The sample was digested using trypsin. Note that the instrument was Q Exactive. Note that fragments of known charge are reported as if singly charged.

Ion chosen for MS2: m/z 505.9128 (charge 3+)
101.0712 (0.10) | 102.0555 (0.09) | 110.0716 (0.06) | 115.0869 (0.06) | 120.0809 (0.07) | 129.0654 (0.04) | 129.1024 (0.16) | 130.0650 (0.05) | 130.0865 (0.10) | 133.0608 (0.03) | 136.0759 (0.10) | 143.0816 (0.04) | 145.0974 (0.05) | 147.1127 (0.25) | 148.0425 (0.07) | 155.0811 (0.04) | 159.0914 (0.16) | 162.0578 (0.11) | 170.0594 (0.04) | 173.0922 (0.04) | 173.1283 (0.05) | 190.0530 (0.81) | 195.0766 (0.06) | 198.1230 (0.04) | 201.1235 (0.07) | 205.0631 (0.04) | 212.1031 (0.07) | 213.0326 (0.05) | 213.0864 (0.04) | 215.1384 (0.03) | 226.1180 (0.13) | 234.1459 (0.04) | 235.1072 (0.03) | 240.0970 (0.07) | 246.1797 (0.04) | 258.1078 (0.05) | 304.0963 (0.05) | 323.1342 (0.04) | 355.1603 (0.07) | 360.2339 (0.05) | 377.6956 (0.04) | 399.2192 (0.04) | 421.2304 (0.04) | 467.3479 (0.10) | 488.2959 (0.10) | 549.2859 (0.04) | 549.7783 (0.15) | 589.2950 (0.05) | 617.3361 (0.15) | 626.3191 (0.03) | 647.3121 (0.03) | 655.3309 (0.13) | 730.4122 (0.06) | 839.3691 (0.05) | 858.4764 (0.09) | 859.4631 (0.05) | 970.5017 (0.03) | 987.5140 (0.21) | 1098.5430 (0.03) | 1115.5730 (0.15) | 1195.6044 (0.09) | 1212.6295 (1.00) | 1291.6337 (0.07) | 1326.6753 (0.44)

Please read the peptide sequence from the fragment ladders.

Taking the precursor at m/z 505.9128 with its charge of 3+, we get a neutral mass of 1514.717 Da.

Reading from the C-terminal end, the y series starts at water plus a proton (19.018):
y1 147.1127: +128.0949 = K
y3 360.2339: +213.1212 = perhaps G + R, or N + V (order unknown)
y4 488.2959: +128.0620 = Q
y5 617.3361: +129.0402 = E
y6 730.4122: +113.0761 = L/I
y7 858.4764: +128.0642 = Q
y8 987.5140: +129.0376 = E
y9 1115.5730: +128.0590 = Q
y10 1212.6295: +97.0565 = P
y11 1326.6753: +114.0458 = N
Whole peptide (MH+) minus the last y ion: 189.05 = M(+15.99) with the terminal +42.01

b series (read from the N-terminus; start 1.007, a proton):
b1 190.0530: +189.0457 = M(+15.99) with the terminal +42.01
b2 304.0963: +114.0433 = N

Together the steps give (ac)-M(ox)NPQEQLEQ<213.1212>K, with each open stretch written as its mass. L stands for leucine or isoleucine, which have the same mass.

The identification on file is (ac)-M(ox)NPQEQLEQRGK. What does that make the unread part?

213.1212 Da is RG, whose residues add up to 213.123.
Whole peptide: calculated 1514.715 Da, measured 1514.717.

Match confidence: 99%
Interpreted peaks: 1212.6295 (y10+), 190.0530 (b1+), 1326.6753 (y11+), 147.1127 (y1+), 987.5140 (y8+), 129.1024 (y1-H2O+), 617.3361 (y5+), 1115.5730 (y9+), 549.7783 (y9-NH3++), 655.3309 (y11-NH3++), 226.1180 (int(PQ)), 162.0578 (a1+), 488.2959 (y4+), 130.0865 (y1-NH3+), 101.0712 (immonium Q), 102.0555 (immonium E), 1195.6044 (y10-NH3+), 858.4764 (y7+), 212.1031 (int(NP)), 240.0970 (b2-CH4SO+), 355.1603 (int(PQE)), 730.4122 (y6+), 360.2339 (y3+), 258.1078 (int(QE)), 304.0963 (b2+), 198.1230 (int(PQ-CO)), 421.2304 (y7-NH3++), 549.2859 (y9-H2O++), 1098.5430 (y9-NH3+), 970.5017 (y8-NH3+)